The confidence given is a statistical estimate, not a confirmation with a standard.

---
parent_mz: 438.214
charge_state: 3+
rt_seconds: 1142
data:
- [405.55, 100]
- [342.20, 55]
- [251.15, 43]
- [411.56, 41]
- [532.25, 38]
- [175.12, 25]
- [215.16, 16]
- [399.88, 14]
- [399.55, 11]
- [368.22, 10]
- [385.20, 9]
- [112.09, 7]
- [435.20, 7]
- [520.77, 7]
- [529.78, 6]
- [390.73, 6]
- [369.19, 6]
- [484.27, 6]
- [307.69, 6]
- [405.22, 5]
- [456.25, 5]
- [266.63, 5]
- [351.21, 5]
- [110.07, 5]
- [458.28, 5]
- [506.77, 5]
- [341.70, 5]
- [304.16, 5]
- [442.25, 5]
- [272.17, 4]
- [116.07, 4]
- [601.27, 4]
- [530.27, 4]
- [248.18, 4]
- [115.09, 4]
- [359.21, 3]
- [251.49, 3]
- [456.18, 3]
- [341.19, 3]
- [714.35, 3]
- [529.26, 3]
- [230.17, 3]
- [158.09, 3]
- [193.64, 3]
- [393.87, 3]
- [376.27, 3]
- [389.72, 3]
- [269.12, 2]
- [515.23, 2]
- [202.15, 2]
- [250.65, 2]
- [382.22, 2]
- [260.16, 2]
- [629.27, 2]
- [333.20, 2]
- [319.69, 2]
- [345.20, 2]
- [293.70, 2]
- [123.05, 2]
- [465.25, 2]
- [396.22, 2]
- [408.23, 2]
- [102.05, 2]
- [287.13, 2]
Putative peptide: [TMT6plex]-RDLS[Phospho]PMER (confidence 0.99)
Modified residues: a TMT 6/10/11-plex tag on the N-terminus and phosphorylation on S4; Explained intensity: 61%; Bonds covered: 7 of 7; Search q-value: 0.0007; From protein: Membrane-associated guanylate kinase, WW and PDZ domain-containing protein 1 (magi1b, A0A8M2B284); Organism: Danio rerio
Interpreted peaks: imm. E = 102.05, imm. R-NH3 = 112.09, y1-NH3 = 158.09, y1 = 175.12, b1++ = 193.64, whole tag = 230.17, b2++ = 251.15, y4++ = 266.63, y2-NH3 = 287.13, y2 = 304.16, b3++ = 307.69, b4-H3PO4++ = 342.20, b5-H3PO4++ = 390.73, precursor-H3PO4+++ = 405.55, y3 = 435.20, b6-H3PO4++ = 456.25, b2-NH3 = 484.27, y4-NH3 = 515.23, b7-H3PO4++ = 520.77, y4 = 532.25, y5-H3PO4 = 601.27, y6-H3PO4 = 714.35

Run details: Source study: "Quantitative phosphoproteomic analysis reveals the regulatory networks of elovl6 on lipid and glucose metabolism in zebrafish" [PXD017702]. Source species: Danio rerio. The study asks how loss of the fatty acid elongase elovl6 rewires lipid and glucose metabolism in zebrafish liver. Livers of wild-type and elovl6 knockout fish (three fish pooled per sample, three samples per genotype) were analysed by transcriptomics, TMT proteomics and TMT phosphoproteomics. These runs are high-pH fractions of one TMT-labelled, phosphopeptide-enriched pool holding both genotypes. Sample details: material: liver; extract: IMAC phosphopeptide enrichment; tmt mix: wild type and elovl6 knockout livers. Enzyme: trypsin. Tandem mass spectra were obtained on Q Exactive Plus by means of HCD fragmentation.